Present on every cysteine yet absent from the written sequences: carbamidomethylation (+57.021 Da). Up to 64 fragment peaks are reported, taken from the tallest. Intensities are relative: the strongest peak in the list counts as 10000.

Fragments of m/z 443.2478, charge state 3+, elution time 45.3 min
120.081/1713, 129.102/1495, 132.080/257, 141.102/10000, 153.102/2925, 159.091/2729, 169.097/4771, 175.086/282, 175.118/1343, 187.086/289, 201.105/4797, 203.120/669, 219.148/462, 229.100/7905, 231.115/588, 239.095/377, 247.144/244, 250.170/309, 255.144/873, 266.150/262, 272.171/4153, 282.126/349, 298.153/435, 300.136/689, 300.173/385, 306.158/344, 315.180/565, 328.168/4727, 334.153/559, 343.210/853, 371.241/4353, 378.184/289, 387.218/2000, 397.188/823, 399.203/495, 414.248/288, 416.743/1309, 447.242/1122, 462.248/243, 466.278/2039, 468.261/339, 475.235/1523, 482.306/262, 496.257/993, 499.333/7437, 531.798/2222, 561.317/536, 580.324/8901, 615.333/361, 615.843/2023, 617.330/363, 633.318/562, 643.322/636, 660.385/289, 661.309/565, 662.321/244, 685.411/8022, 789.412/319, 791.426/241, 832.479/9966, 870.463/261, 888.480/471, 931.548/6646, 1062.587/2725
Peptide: PAPMVFWKVPR
Match probability: 0.99
Next best: none
Molecular formula: C65H98N16O12S | Precursor error: -4.1 ppm | Intensity explained: 91% | Backbone bonds with an ion: 10 of 10 | Protein: OX-2 membrane glycoprotein (CD200, P41217) | Species: Homo sapiens
Labelled peaks:
- 175.118: y1
- 272.171: y2
- 371.241: y3
- 499.333: y4
- 250.170: y4^2
- 685.411: y5
- 343.210: y5^2
- 832.479: y6
- 416.743: y6^2
- 931.548: y7
- 466.278: y7^2
- 1062.587: y8
- 531.798: y8^2
- 580.324: y9^2
- 387.218: y9^3
- 615.843: y10^2
- 169.097: b2
- 266.150: b3
- 397.188: b4
- 496.257: b5
- 643.322: b6
- 255.144: y2-17
- 482.306: y4-17
- 141.102: a2
- 468.261: a5
- 615.333: a6
- 201.105: internal PM-28
- 203.120: internal MV-28
- 219.148: internal VF-28
- 229.100: internal PM
- 231.115: internal MV
- 247.144: internal VF
- 300.136: internal APM
- 306.158: internal FW-28
- 315.180: internal WK
- 328.168: internal PMV
- 334.153: internal FW
- 378.184: internal MVF
- 399.203: internal APMV
- 414.248: internal WKV
- 462.248: internal FWK
- 475.235: internal PMVF
- 561.317: internal VFWK
- 789.412: internal PMVFWK
- 120.081: imm. F
- 159.091: imm. W

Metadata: Taxonomy: Homo sapiens. Proteins were subjected to digestion with trypsin. Acquired with HCD fragmentation.